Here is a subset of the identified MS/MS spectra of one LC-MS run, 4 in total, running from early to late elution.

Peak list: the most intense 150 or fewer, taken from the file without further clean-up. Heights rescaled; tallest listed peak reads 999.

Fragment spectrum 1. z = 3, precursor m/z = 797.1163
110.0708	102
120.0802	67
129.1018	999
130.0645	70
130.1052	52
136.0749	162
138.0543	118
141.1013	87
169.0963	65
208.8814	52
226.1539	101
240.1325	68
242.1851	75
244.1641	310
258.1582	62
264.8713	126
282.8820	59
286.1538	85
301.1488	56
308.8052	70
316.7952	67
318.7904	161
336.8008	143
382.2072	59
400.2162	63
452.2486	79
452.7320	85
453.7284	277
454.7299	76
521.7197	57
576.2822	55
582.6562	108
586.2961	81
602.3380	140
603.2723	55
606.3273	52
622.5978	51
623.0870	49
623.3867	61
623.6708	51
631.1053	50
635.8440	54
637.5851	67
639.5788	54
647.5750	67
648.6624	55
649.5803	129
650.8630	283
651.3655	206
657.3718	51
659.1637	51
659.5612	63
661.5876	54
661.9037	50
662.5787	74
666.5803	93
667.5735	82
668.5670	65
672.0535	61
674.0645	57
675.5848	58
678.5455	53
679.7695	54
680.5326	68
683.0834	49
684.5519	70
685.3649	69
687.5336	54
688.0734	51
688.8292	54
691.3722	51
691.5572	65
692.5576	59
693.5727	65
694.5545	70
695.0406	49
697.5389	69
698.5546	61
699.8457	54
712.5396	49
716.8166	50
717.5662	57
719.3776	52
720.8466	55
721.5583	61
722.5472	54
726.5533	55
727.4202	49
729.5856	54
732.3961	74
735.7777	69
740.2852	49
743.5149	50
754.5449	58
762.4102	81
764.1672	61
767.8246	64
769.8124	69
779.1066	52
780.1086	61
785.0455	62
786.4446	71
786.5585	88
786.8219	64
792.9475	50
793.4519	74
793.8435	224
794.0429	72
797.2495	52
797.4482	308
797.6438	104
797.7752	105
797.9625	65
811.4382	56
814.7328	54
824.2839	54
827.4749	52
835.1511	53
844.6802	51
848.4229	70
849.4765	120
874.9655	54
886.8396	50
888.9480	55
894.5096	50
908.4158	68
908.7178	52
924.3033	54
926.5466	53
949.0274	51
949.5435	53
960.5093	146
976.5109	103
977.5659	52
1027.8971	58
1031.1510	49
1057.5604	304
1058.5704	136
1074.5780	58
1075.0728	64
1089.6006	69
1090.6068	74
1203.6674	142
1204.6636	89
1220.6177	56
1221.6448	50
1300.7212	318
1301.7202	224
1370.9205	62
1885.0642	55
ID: IKGDKVWVYPPEKKEKGYPK, highly likely
Calculated mass: 2388.3206 Da
Matched intensity: 32%
Organism: Homo sapiens
Precursor neutral mass: 2388.327 Da
Stretches of unproven order: I1-K2, G3-V6, P11-E12, K14-Y18, P19-K20
Fragment ions: 129.1018 = y1-H2O+, 1300.7212 = y11+, 244.1641 = y2+, 650.8630 = y11++, 1301.7202 = y11+ 13C, 651.3655 = y11++ 13C, 136.0749 = imm. Y, 1203.6674 = y10+, 602.3380 = y10++, 849.4765 = y7+, 226.1539 = y2-H2O+, 1204.6636 = y10+ 13C, 141.1013 = b3-H2O++, 762.4102 = b13-NH3++, 452.2486 = PPEK internal, 242.1851 = b2+, 732.3961 = y12++, 1090.6068 = b9+ 13C, 1089.6006 = b9+, 1075.0728 = y18++ 13C, 400.2162 = GDKV internal, 623.3867 = b6-H2O+, 1074.5780 = y18++, 301.1488 = KGD internal, 874.9655 = y14++, 926.5466 = b8+, 977.5659 = y8+, 130.1052 = y1-H2O+ 13C, 827.4749 = b7+

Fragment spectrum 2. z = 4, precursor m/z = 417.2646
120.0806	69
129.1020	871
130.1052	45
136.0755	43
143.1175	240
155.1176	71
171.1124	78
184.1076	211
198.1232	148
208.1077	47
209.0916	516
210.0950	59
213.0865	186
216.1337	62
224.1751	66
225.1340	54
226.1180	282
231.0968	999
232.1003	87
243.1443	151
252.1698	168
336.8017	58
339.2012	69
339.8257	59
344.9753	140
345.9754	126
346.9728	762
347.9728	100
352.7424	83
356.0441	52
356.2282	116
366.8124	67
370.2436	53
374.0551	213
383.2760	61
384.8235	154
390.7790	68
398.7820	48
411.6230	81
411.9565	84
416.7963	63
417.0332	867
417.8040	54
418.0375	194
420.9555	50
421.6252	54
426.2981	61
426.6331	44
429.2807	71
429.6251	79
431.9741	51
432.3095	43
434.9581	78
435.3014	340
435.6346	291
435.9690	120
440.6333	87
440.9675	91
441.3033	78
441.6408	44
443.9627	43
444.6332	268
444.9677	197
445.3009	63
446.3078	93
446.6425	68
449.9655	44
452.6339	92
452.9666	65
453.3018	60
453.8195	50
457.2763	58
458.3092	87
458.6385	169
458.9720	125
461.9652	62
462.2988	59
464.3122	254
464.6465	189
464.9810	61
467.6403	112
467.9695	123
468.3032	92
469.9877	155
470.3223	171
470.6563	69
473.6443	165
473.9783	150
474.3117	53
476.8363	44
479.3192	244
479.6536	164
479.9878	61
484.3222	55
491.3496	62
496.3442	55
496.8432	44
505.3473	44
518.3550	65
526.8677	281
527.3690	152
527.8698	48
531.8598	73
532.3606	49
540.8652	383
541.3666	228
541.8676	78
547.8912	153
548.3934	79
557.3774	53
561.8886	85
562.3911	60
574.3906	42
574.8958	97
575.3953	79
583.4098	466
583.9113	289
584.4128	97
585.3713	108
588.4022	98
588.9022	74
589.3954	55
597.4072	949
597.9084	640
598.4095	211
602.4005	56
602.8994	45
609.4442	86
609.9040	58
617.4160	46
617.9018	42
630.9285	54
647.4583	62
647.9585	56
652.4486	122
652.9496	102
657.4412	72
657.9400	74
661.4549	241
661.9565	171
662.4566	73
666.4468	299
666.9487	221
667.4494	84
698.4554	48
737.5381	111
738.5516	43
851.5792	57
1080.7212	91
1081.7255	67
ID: NKILRILKSKGLAPD, highly likely
Calculated mass: 1665.0301 Da
Matched intensity: 13%
Organism: Homo sapiens
Precursor neutral mass: 1665.029 Da
Stretches of unproven order: N1-K2, L4-L7, K8-A13, P14-D15
Fragment ions: 231.0968 = y2+, 226.1180 = b2-NH3+, 479.3192 = b13+++, 213.0865 = y2-H2O+, 479.6536 = b13+++ 13C, 243.1443 = b2+, 356.2282 = b3+, 232.1003 = y2+ 13C, 339.2012 = b3-NH3+, 479.9878 = b13+++ 13C2, 426.2981 = b7++, 851.5792 = b7+, 589.3954 = b10-NH3++, 225.1340 = b2-H2O+, 617.9018 = b11-NH3++

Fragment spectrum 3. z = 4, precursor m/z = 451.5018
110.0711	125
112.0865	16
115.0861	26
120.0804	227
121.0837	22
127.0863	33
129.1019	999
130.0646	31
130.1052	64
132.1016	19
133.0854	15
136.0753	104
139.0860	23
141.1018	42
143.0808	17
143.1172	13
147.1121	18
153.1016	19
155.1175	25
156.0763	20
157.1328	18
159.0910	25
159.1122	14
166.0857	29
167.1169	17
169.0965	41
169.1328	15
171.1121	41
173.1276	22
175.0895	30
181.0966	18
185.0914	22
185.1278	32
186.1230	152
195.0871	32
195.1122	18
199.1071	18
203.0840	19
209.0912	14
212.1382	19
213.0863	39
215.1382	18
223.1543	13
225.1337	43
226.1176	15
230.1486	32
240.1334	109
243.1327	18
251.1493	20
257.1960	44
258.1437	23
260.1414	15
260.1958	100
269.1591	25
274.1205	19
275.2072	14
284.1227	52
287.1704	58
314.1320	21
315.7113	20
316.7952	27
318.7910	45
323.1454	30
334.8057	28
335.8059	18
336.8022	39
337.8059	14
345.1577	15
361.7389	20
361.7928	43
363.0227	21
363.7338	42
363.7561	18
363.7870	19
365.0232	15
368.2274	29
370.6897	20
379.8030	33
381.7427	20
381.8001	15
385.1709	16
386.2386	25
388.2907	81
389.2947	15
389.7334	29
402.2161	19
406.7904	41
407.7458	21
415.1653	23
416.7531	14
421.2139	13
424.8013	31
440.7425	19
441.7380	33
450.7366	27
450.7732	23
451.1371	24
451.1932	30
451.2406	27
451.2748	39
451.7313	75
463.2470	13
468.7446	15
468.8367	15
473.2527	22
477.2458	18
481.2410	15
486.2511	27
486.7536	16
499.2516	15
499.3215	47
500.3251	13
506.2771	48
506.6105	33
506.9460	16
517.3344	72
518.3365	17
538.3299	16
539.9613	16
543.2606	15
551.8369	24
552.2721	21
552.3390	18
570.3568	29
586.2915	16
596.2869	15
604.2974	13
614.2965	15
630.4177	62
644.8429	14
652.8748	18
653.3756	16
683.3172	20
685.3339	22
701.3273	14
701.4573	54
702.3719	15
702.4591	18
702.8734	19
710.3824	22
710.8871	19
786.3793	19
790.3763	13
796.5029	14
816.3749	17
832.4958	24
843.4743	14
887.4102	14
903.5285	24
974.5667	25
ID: GKTPDAMKAAMALEKKL, almost certain
Calculated mass: 1801.9794 Da
Matched intensity: 29%
Organism: Homo sapiens
Precursor neutral mass: 1801.978 Da
Stretches of unproven order: G1-K2, A6-M7
Fragment ions: 186.1230 = b2+, 260.1958 = y2+, 388.2907 = y3+, 517.3344 = y4+, 630.4177 = y5+, 287.1704 = b3+, 701.4573 = y6+, 284.1227 = PDA internal, 506.2771 = y14+++, 499.3215 = y4-H2O+, 169.0965 = b2-NH3+, 506.6105 = y14+++ 13C, 368.2274 = y10+++, 486.2511 = b10++, 386.2386 = EKK internal, 269.1591 = b3-H2O+, 974.5667 = y9+, 832.4958 = y7+, 551.8369 = y10++, 903.5285 = y8+, 415.1653 = PDAM internal, 710.3824 = y13++, 407.7458 = y7-H2O++, 314.1320 = TPD internal, 552.2721 = b6-H2O+, 315.7113 = y5++, 683.3172 = b7-H2O+, 402.2161 = AMKA internal, 710.8871 = y13++ 13C, 274.1205 = AAM internal, 132.1016 = y1+, 477.2458 = b10-H2O++, 702.4591 = y6+ 13C, 552.3390 = y10++ 13C, 652.8748 = y12++, 518.3365 = y4+ 13C, 385.1709 = TPDA internal, 486.7536 = b10++ 13C, 506.9460 = y14+++ 13C2, 653.3756 = y12++ 13C, 539.9613 = y15+++, 614.2965 = PDAMKA internal, 481.2410 = b5-H2O+, 345.1577 = AAMA internal, 499.2516 = b5+, 389.2947 = y3+ 13C, 543.2606 = b11-NH3++, 701.3273 = b7+, 416.7531 = y7++, 500.3251 = y4-H2O+ 13C

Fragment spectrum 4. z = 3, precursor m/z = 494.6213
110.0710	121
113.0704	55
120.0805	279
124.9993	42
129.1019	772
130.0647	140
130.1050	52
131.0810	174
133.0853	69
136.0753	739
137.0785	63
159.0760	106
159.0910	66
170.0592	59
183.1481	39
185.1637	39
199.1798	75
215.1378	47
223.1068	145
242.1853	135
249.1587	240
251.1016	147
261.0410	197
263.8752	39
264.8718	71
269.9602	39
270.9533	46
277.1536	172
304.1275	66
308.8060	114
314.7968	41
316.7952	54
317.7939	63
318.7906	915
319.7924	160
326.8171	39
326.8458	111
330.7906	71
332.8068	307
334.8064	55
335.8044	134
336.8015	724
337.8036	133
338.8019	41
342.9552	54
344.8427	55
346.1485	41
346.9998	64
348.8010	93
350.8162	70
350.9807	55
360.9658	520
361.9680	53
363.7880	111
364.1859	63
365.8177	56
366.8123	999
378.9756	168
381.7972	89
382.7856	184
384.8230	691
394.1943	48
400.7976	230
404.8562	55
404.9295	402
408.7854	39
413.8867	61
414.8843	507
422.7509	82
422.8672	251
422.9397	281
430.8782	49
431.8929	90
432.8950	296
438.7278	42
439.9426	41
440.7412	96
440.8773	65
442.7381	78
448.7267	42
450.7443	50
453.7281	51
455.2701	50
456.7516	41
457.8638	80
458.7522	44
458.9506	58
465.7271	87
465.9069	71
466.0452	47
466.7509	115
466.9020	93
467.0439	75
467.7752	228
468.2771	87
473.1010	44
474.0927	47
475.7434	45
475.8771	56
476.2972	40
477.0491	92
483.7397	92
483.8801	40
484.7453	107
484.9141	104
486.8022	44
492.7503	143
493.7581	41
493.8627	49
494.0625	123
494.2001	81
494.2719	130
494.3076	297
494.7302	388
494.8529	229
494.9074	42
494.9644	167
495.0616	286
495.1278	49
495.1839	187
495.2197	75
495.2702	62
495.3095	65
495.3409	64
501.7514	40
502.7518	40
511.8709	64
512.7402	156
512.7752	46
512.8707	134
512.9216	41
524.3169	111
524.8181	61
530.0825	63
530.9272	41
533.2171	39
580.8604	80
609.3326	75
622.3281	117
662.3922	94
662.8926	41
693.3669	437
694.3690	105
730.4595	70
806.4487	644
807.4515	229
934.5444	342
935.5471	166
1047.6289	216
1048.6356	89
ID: ASYILKLANRLYG, almost certain
Calculated mass: 1480.8402 Da
Matched intensity: 20%
Organism: Homo sapiens
Precursor neutral mass: 1480.842 Da
Stretches of unproven order: A1-S2, N9-G13
Fragment ions: 136.0753 = imm. Y, 806.4487 = y7+, 693.3669 = y6+, 934.5444 = y8+, 807.4515 = y7+ 13C, 467.7752 = y8++, 1047.6289 = y9+, 131.0810 = a2+, 935.5471 = y8+ 13C, 622.3281 = y5+, 524.3169 = y9++, 159.0760 = b2+, 694.3690 = y6+ 13C, 662.3922 = y11++, 1048.6356 = y9+ 13C, 468.2771 = y8++ 13C, 580.8604 = y10++, 304.1275 = b3-H2O+, 137.0785 = imm. Y 13C, 524.8181 = y9++ 13C, 662.8926 = y11++ 13C

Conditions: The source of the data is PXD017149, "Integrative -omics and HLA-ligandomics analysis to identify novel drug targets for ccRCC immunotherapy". Organism: Homo sapiens. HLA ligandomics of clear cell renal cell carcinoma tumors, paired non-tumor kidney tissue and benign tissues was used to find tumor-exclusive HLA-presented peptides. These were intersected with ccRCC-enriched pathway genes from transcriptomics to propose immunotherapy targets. Recorded for this sample: material: tumor tissue; clinical group: clear cell renal cell carcinoma; extract: HLA class II peptides (Tü39 and L243 immunoprecipitation). Digestion: none; peptides measured without protease treatment. Fragmentation by HCD; spectra measured on LTQ Orbitrap.